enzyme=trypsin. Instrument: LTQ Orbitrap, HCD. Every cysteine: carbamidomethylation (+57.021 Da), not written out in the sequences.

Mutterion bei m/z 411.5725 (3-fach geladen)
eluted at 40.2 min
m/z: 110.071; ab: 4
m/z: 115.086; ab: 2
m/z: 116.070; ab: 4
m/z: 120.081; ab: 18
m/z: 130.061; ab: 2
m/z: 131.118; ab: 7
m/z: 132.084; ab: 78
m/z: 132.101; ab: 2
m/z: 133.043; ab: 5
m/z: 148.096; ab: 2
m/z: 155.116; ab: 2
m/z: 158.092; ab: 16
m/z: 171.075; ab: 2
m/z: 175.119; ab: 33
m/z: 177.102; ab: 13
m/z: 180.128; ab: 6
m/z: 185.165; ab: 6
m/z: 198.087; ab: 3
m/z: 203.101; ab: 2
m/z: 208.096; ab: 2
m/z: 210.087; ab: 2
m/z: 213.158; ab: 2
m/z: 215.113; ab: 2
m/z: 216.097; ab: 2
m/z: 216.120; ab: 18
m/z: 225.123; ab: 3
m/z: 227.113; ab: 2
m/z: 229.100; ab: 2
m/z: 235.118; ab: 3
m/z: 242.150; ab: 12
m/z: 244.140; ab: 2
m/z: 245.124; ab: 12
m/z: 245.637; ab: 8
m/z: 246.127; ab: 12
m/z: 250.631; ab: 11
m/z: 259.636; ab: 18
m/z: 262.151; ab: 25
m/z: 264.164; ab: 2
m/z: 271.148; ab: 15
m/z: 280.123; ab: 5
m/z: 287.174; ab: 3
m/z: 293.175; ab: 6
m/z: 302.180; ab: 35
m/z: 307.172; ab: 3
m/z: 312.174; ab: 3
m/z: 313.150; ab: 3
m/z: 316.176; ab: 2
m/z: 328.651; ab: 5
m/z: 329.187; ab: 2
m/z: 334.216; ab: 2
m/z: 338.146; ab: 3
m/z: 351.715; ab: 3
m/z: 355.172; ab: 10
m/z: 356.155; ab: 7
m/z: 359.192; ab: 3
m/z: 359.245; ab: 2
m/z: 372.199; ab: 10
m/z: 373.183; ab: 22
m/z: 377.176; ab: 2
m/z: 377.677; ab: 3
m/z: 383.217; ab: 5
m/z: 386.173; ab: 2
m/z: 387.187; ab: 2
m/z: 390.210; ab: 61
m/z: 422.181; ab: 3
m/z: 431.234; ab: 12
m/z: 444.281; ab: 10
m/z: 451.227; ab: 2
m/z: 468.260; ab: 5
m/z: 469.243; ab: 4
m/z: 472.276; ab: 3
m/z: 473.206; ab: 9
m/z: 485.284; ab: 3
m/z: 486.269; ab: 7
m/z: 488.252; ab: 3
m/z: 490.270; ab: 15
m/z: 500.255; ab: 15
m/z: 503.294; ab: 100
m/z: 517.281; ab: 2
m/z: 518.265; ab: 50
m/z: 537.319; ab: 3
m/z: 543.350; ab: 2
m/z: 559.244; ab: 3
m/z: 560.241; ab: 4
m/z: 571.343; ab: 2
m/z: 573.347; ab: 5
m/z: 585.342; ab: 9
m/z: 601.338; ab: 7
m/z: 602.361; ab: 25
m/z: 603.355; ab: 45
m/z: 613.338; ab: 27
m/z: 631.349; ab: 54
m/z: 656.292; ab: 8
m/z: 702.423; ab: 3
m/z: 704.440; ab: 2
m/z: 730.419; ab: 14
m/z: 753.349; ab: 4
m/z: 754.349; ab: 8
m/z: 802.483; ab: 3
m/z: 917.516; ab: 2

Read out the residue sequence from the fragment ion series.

The neutral mass calculated from the precursor m/z 411.5725 and charge 3+ is 1231.696 Da.

Reading the y ions from the C-terminus, with water plus a proton (19.018) as the start:
y1 175.119: +156.101 = R
y2 262.151: +87.032 = S
y3 390.210: +128.059 = Q
y4 503.294: +113.084 = L/I
y5 602.361: +99.067 = V
y7 802.483: +200.122 = maybe L/I + S, or T + V; order not shown
Gap between the last y ion and the whole peptide (MH+): 430.22 = an open gap

b ladder, read from the N-terminal end, beginning with a proton (1.007):
b ion 431.234: +430.227 = an open gap
b ion 518.265: +87.031 = S
b ion 631.349: +113.084 = L/I
b ion 730.419: +99.070 = V

From these steps alone: {430.227}SLVLQSR. Mass does not tell L from I, so L stands for either.

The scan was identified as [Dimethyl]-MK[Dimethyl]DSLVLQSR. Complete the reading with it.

The gap of 430.227 is [Dimethyl]-MK[Dimethyl]D, calculated 430.225.
Peptide mass: 1231.696 Da (calculated).

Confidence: 90%
Peaks accounted for: 132.084 a(1); 158.092 y(1)-NH3; 175.119 y(1); 185.165 int LV-CO; 198.087 int QS-H2O; 213.158 int LV; 216.097 int QS; 216.120 b(3) 2+; 242.150 int LQ; 244.140 y(2)-H2O; 245.124 y(2)-NH3; 250.631 b(4)-H2O 2+; 259.636 b(4) 2+; 262.151 y(2); 293.175 y(5)-NH3 2+; 307.172 b(5)-H2O 2+; 316.176 b(5) 2+; 359.192 int K[Dimethyl]DS; 372.199 y(3)-H2O; 373.183 y(3)-NH3; 390.210 y(3); 431.234 b(3); 472.276 int K[Dimethyl]DSL; 485.284 y(4)-H2O; 486.269 y(4)-NH3; 490.270 a(4); 500.255 b(4)-H2O; 503.294 y(4); 518.265 b(4); 537.319 y(9) 2+; 585.342 y(5)-NH3; 602.361 y(5); 603.355 a(5); 613.338 b(5)-H2O; 631.349 b(5); 702.423 a(6); 730.419 b(6); 802.483 y(7)